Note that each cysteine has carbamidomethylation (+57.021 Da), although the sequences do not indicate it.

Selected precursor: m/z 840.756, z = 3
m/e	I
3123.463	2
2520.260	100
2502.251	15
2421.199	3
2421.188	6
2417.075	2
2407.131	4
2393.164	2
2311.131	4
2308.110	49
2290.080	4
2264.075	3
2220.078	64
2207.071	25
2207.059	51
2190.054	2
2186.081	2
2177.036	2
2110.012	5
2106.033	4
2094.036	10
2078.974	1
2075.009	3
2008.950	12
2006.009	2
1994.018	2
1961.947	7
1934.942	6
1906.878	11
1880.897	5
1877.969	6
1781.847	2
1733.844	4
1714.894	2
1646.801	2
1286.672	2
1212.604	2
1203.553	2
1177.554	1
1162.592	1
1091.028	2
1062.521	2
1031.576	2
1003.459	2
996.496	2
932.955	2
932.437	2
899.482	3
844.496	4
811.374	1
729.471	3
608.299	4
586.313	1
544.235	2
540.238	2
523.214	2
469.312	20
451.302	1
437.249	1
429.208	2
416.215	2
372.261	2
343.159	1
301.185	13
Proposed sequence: VLTPTQVMNRPSSISWDGLDPGK with a sodium ion in place of a proton (+21.982 Da) (unlocalised), 90%
Source protein: Phosphatidylethanolamine-binding protein 1 (Pebp1, P70296)
Species: Mus musculus
Peak assignments:
301.185	y3
416.215	y4
586.313	y6
1781.847	y16
1880.897	y17
2008.950	y18
2110.012	y19
2207.059	y20
2308.110	y21
2421.188	y22
899.482	b16++
1934.942	b17
996.496	b18++
2220.078	b20
932.437	y17-NH3++
2190.054	y20-NH3
2290.080	y21-H2O
2520.260	precursor

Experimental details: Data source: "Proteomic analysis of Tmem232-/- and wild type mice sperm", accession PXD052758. The material is from Mus musculus. Conditions of this sample: material: sperm from caudal epididymis; time: 8 weeks old; multiplexed genotypes: Tmem232 knockout and wild type. The proteins had been digested by trypsin. Acquisition was done on timsTOF Pro. Fragment m/z values are singly charged equivalents where a charge could be assigned, and as recorded otherwise.